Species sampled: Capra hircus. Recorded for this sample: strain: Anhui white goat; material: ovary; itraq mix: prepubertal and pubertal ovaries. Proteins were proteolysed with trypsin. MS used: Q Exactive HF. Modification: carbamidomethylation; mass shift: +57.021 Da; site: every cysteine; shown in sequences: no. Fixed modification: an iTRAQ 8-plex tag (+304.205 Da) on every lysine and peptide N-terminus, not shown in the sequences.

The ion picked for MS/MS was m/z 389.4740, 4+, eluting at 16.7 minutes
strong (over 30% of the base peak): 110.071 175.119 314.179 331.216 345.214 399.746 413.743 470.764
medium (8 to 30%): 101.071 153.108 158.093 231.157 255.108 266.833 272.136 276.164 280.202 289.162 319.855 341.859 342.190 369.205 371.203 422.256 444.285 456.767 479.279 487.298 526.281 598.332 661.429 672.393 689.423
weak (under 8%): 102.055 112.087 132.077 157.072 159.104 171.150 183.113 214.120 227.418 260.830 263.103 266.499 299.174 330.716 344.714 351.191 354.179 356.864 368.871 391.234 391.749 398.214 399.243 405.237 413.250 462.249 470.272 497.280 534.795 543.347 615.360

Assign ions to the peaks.
175.119 [y1], 289.162 [y2], 487.298 [y4], 615.360 [y5], 231.157 [b1++], 689.423 [b3], 345.214 [b3++], 413.743 [b4++], 276.164 [b4+++], 470.764 [b5++], 314.179 [b5+++], 534.795 [b6++], 356.864 [b6+++], 158.093 [y1-NH3], 272.136 [y2-NH3], 371.203 [y3-NH3], 470.272 [y4-NH3], 598.332 [y5-NH3], 543.347 [b2-NH3], 672.393 [b3-NH3], 405.237 [b4-NH3++], 462.249 [b5-NH3++], 526.281 [b6-NH3++], 661.429 [a3], 101.071 [immonium Q], 102.055 [immonium E], 110.071 [immonium H], 112.087 [immonium R-NH3]

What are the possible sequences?
RVEHNQVVNR [99%]